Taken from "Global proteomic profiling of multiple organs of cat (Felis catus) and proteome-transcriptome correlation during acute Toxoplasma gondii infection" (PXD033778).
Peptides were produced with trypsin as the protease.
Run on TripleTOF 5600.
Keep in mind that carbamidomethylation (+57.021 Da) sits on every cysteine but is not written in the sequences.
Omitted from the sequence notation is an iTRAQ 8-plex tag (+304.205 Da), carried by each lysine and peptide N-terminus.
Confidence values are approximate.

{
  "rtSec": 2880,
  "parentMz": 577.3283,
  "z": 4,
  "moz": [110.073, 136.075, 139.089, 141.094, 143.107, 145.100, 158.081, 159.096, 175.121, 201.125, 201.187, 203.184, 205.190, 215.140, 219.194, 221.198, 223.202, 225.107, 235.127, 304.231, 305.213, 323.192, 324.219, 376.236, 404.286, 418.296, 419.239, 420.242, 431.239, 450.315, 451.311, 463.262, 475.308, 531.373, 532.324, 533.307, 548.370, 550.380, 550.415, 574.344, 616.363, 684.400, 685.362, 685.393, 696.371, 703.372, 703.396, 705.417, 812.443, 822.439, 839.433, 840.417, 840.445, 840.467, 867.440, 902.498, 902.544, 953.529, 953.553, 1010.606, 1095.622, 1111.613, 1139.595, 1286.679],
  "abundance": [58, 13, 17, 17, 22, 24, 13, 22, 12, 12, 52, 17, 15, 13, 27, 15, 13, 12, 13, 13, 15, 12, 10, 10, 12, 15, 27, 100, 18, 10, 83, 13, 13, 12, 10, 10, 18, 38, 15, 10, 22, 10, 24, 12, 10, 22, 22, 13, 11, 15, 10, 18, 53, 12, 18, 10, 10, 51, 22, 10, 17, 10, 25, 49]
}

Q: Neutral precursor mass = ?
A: 2305.284 Da, i.e. (m/z − 1.00728) × 4.

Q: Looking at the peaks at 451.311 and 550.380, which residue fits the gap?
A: A residue mass of 99.068, that of valine (V), matches the observed gap of 99.069.

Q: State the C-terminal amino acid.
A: K, that is, lysine.

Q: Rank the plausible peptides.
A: DPVSHIWFIEEVVK (prob. 0.99)

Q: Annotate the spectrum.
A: 110.07 (immonium H) | 305.21 (cleaved tag) | 420.24 (b1) | 451.31 (y1) | 550.38 (y2) | 616.36 (b3) | 685.39 (b4-H2O) | 703.40 (b4) | 822.44 (b5-H2O) | 840.45 (b5) | 953.53 (b6) | 1111.61 (a7) | 1139.60 (b7) | 1286.68 (b8)

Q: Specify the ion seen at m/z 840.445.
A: m/z 840.445 corresponds to b5, i.e. the first 5 residues (DPVSH), charge 1+.

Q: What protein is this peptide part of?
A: Conserved oligomeric Golgi complex subunit 5 (COG5, A0ABI7XAK5), residues 329 to 342.

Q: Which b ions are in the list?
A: b1, b3, b4, b5, b6, b7 and b8.